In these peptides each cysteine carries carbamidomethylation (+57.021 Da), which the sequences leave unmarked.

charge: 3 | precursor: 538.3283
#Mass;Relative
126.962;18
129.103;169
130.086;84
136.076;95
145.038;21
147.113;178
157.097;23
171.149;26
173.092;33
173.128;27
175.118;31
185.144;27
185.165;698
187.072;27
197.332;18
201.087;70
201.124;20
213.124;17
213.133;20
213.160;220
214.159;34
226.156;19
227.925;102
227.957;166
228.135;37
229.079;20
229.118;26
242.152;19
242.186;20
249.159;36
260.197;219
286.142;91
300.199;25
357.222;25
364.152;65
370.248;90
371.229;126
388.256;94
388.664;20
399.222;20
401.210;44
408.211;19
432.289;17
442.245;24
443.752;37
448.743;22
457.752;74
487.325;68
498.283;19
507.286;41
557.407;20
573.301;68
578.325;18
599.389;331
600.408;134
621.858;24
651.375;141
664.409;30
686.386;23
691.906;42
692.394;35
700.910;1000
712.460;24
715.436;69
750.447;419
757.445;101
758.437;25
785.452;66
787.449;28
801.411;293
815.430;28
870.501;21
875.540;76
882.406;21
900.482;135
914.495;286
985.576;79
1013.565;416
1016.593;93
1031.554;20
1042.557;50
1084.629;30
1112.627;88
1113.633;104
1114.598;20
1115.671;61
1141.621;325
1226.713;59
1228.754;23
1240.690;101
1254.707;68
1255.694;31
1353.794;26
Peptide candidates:
  IVVTRSEIDLVQIK, 0.99
Formula: C72H129N19O22 | Monoisotopic mass: 1611.9560 Da | Precursor error: +4.4 ppm | Explained intensity: 54% | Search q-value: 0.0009 | From protein: Annexin A7 (Anxa7, Q07076) | Neutral mass: 1611.963 Da | Order taken from the database: T4-E7
Annotation: 147.11 y(1), 260.20 y(2), 388.26 y(3), 487.33 y(4), 600.41 y(5), 715.44 y(6), 651.38 y(11)++, 700.91 y(12)++, 750.45 y(13)++, 213.16 b(2), 785.45 b(7), 1013.57 b(9), 507.29 b(9)++, 129.10 y(1)-H2O, 130.09 y(1)-NH3, 242.19 y(2)-H2O, 370.25 y(3)-H2O, 371.23 y(3)-NH3, 691.91 y(12)-H2O++, 692.39 y(12)-NH3++, 498.28 b(9)-H2O++, 185.17 a(2), 985.58 a(9), 173.13 int VT-CO, 201.12 int VT, 228.14 int VQ, 229.12 int ID, 242.15 int QI

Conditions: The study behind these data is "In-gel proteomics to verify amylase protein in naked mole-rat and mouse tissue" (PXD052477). The study covers Mus musculus and Heterocephalus glaber. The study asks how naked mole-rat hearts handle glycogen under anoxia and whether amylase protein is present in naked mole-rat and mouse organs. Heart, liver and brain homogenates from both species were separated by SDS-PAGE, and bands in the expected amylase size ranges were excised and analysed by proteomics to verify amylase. The sample: extract: in-gel tryptic digest. The sample was digested using trypsin. Instrument: Orbitrap Exploris 480; fragmentation: HCD.